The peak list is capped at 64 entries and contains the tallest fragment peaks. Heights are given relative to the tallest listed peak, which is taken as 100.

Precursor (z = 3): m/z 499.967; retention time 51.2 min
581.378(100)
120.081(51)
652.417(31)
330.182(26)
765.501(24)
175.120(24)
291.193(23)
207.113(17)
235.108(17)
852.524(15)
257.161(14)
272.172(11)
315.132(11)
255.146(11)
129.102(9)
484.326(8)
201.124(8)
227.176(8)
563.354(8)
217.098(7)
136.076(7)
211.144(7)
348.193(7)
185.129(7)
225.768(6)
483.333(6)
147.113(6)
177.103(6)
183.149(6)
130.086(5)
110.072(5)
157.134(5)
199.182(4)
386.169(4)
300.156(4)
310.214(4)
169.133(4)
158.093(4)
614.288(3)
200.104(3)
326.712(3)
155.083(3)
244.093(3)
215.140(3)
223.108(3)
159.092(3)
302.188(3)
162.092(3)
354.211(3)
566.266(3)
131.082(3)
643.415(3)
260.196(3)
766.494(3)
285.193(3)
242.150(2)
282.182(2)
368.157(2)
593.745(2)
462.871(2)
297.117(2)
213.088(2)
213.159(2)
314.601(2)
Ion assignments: 129.102 (a2) | 136.076 (imm. Y) | 157.134 (int LA-28) | 158.093 (y1-17) | 175.120 (y1) | 183.149 (int PL-28) | 185.129 (int LA) | 201.124 (int VT) | 211.144 (int PL) | 213.159 (int LV) | 242.150 (b5^2) | 255.146 (y2-17) | 272.172 (y2) | 282.182 (int LAP) | 291.193 (y5^2) | 310.214 (int PLV) | 326.712 (y6^2) | 354.211 (y3-17) | 484.326 (y4) | 581.378 (y5) | 652.417 (y6) | 765.501 (y7)
ID: GVTPKYSLAPLVPR (99%)
PTMs: none | Calculated mass: 1496.8715 Da | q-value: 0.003 | Precursor neutral mass: 1496.879 Da | Residues whose order the peaks leave open: G1-K5, Y6-S7, L11-V12

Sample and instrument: Protease: trypsin. Fragmentation: HCD.